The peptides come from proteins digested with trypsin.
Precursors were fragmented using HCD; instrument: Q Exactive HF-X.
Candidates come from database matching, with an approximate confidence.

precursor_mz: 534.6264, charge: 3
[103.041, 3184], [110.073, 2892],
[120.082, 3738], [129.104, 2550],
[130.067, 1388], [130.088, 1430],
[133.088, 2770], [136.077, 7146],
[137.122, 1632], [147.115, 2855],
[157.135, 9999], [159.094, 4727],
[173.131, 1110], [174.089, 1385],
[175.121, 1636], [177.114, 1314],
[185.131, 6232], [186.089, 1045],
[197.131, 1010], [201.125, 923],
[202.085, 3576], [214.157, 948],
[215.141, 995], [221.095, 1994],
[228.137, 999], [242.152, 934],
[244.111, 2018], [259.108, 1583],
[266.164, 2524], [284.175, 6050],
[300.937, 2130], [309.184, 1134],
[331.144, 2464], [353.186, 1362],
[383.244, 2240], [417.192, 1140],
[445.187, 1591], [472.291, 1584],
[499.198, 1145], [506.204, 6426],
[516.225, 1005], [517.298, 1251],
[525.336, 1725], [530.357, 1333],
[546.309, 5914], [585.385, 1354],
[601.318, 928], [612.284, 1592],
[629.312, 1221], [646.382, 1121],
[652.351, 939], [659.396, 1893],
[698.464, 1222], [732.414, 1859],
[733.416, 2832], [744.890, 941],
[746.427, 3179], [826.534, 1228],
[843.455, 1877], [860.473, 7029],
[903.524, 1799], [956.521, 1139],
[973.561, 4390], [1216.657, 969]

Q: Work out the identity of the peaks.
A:
  147.115 y1 +K
  284.175 y2 +H
  383.244 y3 +V
  546.309 y4 +Y
  659.396 y5 +I
  746.427 y6 +S
  860.473 y7 +N
  973.561 y8 +I
  1216.657 y10 +GW
  652.351 y11++ +S
  744.890 y13++ +AN
  185.131 b2 +LA
  629.312 b6
  129.104 y1-H2O
  130.088 y1-NH3
  266.164 y2-H2O
  612.284 b6-NH3
  157.135 a2
  601.318 a6
  173.131 int SI-CO
  174.089 int NS-CO
  186.089 int AN
  201.125 int SI
  202.085 int NS
  228.137 int IN
  244.111 int GW
  259.108 int NSG
  331.144 int SGW
  445.187 int NSGW
  110.073 imm. H
  136.077 imm. Y
  159.094 imm. W

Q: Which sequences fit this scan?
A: LANSGWINSIYVHK
Match confidence: very strong
Alternatives: none found